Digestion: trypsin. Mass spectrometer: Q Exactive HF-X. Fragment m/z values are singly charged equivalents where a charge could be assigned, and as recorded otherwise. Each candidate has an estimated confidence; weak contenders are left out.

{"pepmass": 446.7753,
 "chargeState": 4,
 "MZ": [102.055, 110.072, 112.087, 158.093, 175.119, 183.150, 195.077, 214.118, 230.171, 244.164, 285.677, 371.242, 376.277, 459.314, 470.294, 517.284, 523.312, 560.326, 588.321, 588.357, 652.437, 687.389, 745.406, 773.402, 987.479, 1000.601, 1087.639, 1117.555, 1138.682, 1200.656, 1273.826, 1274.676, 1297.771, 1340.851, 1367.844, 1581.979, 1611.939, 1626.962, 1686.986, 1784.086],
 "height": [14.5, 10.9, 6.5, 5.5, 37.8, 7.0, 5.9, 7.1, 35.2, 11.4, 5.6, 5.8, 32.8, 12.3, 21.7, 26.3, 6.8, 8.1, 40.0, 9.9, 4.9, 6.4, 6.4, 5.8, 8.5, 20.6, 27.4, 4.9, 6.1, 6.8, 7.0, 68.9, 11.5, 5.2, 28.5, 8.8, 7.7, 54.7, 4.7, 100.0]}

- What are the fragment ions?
  102.055 = E immonium, 112.087 = R-NH3 immonium, 158.093 = y1-NH3+, 175.119 = y1+, 230.171 = intact tag, 244.164 = b2++, 470.294 = b2-NH3+, 1000.601 = y6+, 1087.639 = y7+, 1297.771 = y9+, 1367.844 = b8+, 1784.086 = p+

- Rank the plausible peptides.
  (tmt)-TRPISPK(tmt)EIER, very strong

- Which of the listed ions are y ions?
  y1, y6, y7 and y9.